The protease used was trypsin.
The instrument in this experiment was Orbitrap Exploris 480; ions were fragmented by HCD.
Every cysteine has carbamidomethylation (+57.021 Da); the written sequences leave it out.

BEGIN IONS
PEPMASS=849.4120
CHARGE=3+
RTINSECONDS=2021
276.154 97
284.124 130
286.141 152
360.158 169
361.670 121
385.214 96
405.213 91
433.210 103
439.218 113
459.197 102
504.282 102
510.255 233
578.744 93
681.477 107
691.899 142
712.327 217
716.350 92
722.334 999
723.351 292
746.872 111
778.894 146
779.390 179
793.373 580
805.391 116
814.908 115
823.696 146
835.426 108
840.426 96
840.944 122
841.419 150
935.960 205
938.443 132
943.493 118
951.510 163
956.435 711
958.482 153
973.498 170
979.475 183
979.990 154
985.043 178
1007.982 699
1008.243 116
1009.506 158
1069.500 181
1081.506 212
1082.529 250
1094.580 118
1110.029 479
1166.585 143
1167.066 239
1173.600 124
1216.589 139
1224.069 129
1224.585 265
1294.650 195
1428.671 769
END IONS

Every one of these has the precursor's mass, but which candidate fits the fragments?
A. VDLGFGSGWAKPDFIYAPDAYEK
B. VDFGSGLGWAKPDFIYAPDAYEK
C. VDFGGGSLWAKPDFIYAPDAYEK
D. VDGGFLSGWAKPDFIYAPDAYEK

Candidate A, VDLGFGSGWAKPDFIYAPDAYEK. In terms of matched b and y ions, the counts are 19 for A, 14 for B, 13 for C and 15 for D.

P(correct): 0.99
Ion assignments:
ion	m/z
y2	276.154
y3	439.218
y4	510.255
y6	722.334
y6^2+	361.670
y7	793.373
y8	956.435
y9	1069.500
y10	1216.589
y12	1428.671
y13^2+	778.894
y16^2+	935.960
y17^2+	979.475
y18^2+	1007.982
y19^2+	1081.506
y20^2+	1110.029
y21^2+	1166.585
y22^2+	1224.069
b4	385.214
y8-H2O	938.443
y14-H2O^2+	805.391
int APD	284.124
int DLG	286.141
int PDF	360.158
int DLGF	433.210
y13^2+ isotope	779.390